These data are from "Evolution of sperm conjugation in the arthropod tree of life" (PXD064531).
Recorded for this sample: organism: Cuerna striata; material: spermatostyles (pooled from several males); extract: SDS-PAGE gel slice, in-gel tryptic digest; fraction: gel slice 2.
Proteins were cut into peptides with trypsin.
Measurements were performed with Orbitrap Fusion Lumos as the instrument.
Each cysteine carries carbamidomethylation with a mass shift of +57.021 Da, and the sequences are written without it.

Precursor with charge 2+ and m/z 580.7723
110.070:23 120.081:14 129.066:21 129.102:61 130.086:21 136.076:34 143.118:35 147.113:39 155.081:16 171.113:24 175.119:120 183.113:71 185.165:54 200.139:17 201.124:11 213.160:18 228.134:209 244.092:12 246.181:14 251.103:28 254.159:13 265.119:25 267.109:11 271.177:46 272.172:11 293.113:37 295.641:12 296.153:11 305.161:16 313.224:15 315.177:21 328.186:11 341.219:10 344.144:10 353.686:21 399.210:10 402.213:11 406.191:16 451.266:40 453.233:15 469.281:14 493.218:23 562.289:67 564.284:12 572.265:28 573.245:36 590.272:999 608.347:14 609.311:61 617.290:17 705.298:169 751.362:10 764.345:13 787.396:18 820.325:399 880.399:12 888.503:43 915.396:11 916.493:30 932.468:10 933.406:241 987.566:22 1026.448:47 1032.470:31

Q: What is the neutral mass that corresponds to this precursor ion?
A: 1159.530 Da, i.e. (m/z − 1.00728) × 2.

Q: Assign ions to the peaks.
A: 175.119: y(1) +R, 406.191: y(3) +CA, 493.218: y(4) +S, 590.272: y(5) +P, 295.641: y(5)^2+, 705.298: y(6) +D, 820.325: y(7) +D, 933.406: y(8) +I, 1032.470: y(9) +V, 129.066: b(2) +GA, 228.134: b(3) +V, 341.219: b(4) +I, 915.396: b(9), 573.245: y(5)-17, 344.144: y(6)-18^2+, 200.139: a(3), 313.224: a(4), 572.265: precursor-17^2+, 143.118: AV-28 internal, 171.113: AV internal, 185.165: VI-28 internal, 213.160: VI internal, 328.186: VID internal

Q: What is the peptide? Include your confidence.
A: GAVIDDPSCAR
Reliability: 99%

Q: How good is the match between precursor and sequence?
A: m/z (calc) = 580.7719; error = +0.8 ppm.